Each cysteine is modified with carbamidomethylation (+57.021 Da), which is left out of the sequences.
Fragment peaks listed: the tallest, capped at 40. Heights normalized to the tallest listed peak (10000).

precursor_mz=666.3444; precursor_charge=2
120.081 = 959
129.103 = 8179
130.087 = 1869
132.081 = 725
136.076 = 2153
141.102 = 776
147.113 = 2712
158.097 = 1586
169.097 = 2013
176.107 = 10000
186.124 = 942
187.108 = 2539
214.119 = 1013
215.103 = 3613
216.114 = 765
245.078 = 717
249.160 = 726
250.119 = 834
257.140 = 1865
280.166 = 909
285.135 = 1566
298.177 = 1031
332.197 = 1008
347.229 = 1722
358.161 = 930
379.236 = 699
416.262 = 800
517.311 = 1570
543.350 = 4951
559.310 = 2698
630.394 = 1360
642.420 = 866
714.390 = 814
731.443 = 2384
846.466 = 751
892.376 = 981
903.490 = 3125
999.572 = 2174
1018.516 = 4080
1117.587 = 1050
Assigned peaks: 416.262 = y3; 517.311 = y4; 630.394 = y5; 731.443 = y6; 846.466 = y7; 903.490 = y8; 1018.516 = y9; 1117.587 = y10; 215.103 = b2; 187.108 = a2
Call: VDVDGDTLTVQR[+14.0157] (85%)
Modified residues: methylation on R12; Elemental formula: C55H94N16O22; Theoretical neutral mass: 1330.6729 Da; Mass error: +1.0 ppm; Share of listed intensity explained: 27%; Bond coverage: 8 of 11; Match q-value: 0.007; Precursor neutral mass: 1330.674 Da; Order taken from the database: V1-D2, V10-R12

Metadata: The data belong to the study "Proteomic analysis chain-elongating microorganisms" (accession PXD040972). Sample details: organism: Clostridium kluyveri-dominated enrichment culture; material: cell pellet; medium: mineral medium. Proteolysis was carried out with trypsin. Fragmentation by HCD; spectra measured on Q Exactive.